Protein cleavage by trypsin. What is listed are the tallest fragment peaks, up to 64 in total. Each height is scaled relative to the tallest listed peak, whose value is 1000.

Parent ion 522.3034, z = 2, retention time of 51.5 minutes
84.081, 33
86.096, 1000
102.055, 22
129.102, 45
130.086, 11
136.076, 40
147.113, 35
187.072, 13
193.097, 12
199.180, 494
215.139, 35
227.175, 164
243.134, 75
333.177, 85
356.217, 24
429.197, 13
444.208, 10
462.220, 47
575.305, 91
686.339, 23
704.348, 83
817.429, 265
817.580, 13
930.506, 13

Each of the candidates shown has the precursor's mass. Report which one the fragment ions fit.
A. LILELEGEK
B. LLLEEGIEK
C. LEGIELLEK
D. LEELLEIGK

Answer: A (LILELEGEK).

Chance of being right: 99%
Labelled peaks:
m/z 86.096: Imm-L/I
m/z 199.180: a(2)+
m/z 817.429: y(7)+
m/z 227.175: b(2)+
m/z 575.305: y(5)+
m/z 333.177: y(3)+
m/z 704.348: y(6)+
m/z 243.134: internal LE
m/z 462.220: y(4)+
m/z 129.102: y(1)-H2O+
m/z 215.139: internal LE-CO
m/z 147.113: y(1)+
m/z 84.081: Imm-K-NH3
m/z 356.217: internal ILE
m/z 686.339: y(6)-H2O+
m/z 102.055: Imm-E
m/z 187.072: internal EG
m/z 930.506: y(8)+
m/z 429.197: internal ELEG
m/z 130.086: y(1)-NH3+
m/z 444.208: y(4)-H2O+